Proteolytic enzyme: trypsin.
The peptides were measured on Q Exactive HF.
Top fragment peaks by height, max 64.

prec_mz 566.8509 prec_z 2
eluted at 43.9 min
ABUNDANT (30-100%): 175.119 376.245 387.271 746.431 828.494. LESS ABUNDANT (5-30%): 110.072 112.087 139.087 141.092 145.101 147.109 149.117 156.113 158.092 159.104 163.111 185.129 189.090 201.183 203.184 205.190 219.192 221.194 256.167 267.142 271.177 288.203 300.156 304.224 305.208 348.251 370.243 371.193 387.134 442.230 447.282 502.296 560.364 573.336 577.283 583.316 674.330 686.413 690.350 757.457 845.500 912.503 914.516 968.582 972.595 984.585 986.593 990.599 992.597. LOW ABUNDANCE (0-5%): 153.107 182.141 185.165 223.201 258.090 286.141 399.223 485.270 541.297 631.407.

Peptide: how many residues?
It contains 8 residues.

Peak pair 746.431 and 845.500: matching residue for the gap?
Measured gap 99.069 versus residue mass 99.068: a match to valine (V).

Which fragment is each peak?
{"112.087": "Imm-R-NH3", "158.092": "y(1)-NH3", "175.119": "y(1)", "185.129": "internal-AL", "256.167": "internal-ALA", "271.177": "y(2)-NH3", "286.141": "internal-ADV", "288.203": "y(2)", "300.156": "internal-LAD", "348.251": "a(1)", "370.243": "y(3)-NH3", "371.193": "internal-ALAD", "376.245": "b(1)", "387.271": "y(3)", "399.223": "internal-LADV", "447.282": "b(2)", "485.270": "y(4)-NH3", "502.296": "y(4)", "560.364": "b(3)", "573.336": "y(5)", "631.407": "b(4)", "686.413": "y(6)", "746.431": "b(5)", "757.457": "y(7)", "845.500": "b(6)"}

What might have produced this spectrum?
[+304.2054]-AALADVLR
Confidence in the match: very strong

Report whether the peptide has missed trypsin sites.
Missed sites: 0.